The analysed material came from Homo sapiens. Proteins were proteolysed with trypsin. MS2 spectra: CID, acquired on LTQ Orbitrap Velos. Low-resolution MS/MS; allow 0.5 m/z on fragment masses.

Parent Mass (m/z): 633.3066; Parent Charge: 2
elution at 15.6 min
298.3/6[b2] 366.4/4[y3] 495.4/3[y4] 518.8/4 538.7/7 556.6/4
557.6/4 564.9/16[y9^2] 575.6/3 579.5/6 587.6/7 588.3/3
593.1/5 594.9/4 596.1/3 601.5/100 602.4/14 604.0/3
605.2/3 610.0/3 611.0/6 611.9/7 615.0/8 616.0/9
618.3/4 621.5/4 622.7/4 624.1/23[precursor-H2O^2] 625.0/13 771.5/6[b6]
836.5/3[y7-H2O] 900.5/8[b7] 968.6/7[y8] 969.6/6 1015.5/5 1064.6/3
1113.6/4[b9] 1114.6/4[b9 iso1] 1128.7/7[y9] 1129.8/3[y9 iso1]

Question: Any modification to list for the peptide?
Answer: Yes, it is modified: carbamidomethylation on C2, oxidation on M4 and a heavy SILAC label on K10.

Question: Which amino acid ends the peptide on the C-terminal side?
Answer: Lysine (K).

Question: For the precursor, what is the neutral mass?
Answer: The value is 1264.599 Da, the product of (m/z − 1.00728) and 2.

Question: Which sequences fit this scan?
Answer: HC(+57.02)NM(+15.99)VLENVK(+6.02)
Probability: 0.99

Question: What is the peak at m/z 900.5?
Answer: The ion b7 gives the peak at m/z 900.5; it corresponds to the first 7 residues (HCNMVLE), charge 1+.

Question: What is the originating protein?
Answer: Small nuclear ribonucleoprotein Sm D2 (SNRPD2, P62316), residues 62 to 71.